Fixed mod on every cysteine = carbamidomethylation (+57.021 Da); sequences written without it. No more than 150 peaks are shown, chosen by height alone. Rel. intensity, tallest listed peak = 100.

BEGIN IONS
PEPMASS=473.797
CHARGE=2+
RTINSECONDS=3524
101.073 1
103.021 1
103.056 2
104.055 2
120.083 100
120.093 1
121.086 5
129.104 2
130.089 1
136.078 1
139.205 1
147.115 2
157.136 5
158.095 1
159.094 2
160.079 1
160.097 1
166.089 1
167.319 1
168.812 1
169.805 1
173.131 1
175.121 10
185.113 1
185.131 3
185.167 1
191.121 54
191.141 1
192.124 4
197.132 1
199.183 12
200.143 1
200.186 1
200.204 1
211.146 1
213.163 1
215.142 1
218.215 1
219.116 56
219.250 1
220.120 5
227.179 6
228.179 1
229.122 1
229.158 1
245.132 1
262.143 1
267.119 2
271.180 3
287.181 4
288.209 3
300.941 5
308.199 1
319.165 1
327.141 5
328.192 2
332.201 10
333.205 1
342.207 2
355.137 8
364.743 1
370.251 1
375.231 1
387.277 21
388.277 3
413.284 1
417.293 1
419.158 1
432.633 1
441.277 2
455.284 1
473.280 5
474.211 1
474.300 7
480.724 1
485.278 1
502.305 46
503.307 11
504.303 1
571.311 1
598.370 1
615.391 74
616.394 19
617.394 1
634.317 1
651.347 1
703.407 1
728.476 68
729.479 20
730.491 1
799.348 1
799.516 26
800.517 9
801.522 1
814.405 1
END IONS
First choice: FAILDVIR (secure)
PTMs: none; Molecular formula: C45H75N11O11; Calculated mass: 945.5648 Da; Intensity explained: 88%; Backbone bonds with an ion: 7 of 7; Protein: Cyclic-di-AMP phosphodiesterase (cdnD, A0A1D2KFL5); Location: 246-253; Taxon: Brochothrix thermosphacta; Residues whose order the peaks leave open: none
Identified fragments: 175.121 -> y1, 288.209 -> y2, 387.277 -> y3, 502.305 -> y4, 615.391 -> y5, 308.199 -> y5^2+, 728.476 -> y6, 364.743 -> y6^2+, 799.516 -> y7, 219.116 -> b2, 332.201 -> b3, 158.095 -> y1-NH3, 271.180 -> y2-NH3, 370.251 -> y3-NH3, 485.278 -> y4-NH3, 598.370 -> y5-NH3, 191.121 -> a2, 157.136 -> internal AI-CO, 185.131 -> internal AI, 185.167 -> internal VI-CO, 199.183 -> internal IL-CO, 213.163 -> internal VI, 227.179 -> internal IL, 229.122 -> internal LD, 328.192 -> internal LDV, 342.207 -> internal ILD, 441.277 -> internal ILDV, 120.083 -> imm(F), 121.086 -> imm(F) isotope, 192.124 -> a2 isotope, 200.186 -> internal IL-CO isotope, 220.120 -> b2 isotope, 333.205 -> b3 isotope, 388.277 -> y3 isotope, 503.307 -> y4 isotope, 616.394 -> y5 isotope, 617.394 -> y5 2nd isotope, 729.479 -> y6 isotope, 800.517 -> y7 isotope, 801.522 -> y7 2nd isotope

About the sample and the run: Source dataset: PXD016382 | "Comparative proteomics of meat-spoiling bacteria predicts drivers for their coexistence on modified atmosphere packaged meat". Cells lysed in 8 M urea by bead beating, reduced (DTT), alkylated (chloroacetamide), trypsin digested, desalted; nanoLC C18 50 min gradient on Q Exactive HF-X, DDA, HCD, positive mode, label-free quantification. Experimental condition: material: bacterial cells; medium: meat simulation medium; time: exponential growth phase. Digestion: trypsin. The peptide ions were fragmented by HCD; the mass spectrometer was Q Exactive HF-X.